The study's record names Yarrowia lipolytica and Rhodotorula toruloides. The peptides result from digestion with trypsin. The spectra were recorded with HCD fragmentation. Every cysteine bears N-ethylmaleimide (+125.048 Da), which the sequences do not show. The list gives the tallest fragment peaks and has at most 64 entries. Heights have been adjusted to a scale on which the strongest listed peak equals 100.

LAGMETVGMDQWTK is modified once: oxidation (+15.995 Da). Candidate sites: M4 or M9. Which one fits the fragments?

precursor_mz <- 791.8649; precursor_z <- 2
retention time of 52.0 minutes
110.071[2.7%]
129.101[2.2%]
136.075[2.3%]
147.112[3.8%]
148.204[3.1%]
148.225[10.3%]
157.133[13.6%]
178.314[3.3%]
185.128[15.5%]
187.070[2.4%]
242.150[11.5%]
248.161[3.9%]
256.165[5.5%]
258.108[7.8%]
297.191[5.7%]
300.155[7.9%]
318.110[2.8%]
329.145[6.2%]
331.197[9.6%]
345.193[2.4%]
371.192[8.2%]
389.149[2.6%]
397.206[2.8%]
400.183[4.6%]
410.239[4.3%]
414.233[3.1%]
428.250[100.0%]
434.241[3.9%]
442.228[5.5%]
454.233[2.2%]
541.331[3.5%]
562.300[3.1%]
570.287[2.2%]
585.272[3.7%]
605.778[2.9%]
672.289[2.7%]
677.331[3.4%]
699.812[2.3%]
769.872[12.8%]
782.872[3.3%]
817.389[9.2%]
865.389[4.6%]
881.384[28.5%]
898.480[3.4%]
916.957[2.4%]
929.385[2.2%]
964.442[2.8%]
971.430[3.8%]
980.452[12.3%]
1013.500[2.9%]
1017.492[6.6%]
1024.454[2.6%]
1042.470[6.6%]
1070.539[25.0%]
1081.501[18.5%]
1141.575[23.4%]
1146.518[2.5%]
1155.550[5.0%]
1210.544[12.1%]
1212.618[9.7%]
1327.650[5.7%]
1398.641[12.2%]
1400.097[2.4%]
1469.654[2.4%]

The ions y7 at 881.384, y8 at 980.452 and y9 at 1081.501 fit M9 and not M4. LAGMETVGM(ox)DQWTK, with M9 as the site.

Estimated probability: 0.99
Peak annotations: 147.112 y1, 248.161 y2, 434.241 y3, 562.300 y4, 677.331 y5, 881.384 y7, 980.452 y8, 1081.501 y9, 1210.544 y10, 605.778 y10++, 699.812 y12++, 1469.654 y13, 185.128 b2, 242.150 b3, 129.101 y1-H2O, 817.389 y7-CH4SO, 585.272 b6-H2O, 157.133 a2, 782.872 p-H2O++, 318.110 internal GME, 389.149 internal AGME